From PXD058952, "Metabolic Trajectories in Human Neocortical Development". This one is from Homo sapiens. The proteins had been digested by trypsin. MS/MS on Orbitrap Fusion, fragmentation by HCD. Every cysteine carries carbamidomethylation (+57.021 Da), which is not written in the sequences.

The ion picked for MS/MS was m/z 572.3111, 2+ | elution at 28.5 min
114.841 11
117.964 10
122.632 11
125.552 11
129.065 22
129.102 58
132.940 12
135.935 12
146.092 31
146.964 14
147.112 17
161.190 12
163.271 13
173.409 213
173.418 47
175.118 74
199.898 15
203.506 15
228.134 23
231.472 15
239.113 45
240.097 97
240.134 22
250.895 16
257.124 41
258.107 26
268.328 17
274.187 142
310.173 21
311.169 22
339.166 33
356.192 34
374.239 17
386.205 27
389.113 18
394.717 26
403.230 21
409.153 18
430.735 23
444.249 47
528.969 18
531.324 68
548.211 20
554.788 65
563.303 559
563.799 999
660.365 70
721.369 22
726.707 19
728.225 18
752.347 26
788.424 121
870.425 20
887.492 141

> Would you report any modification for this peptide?
No, none to report.

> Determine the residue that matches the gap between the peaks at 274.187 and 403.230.
It works out to 129.043, which fits glutamate (E) (residue mass 129.043).

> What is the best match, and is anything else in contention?
QQVQEKEVR (prob. 99%)

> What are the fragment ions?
[(175.12, "y1"), (228.13, "internal QV"), (239.11, "b2-H2O"), (240.10, "b2-NH3"), (257.12, "b2"), (258.11, "internal QE"), (274.19, "y2"), (339.17, "b3-NH3"), (356.19, "b3"), (386.21, "y3-NH3"), (394.72, "y6(2+)"), (403.23, "y3"), (444.25, "y7(2+)"), (531.32, "y4"), (563.30, "precursor-H2O(2+)"), (563.80, "precursor-NH3(2+)"), (660.37, "y5"), (788.42, "y6"), (870.43, "b7"), (887.49, "y7")]

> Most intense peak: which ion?
For m/z 563.799, the assignment is precursor-NH3(2+): the whole peptide after loss of ammonia.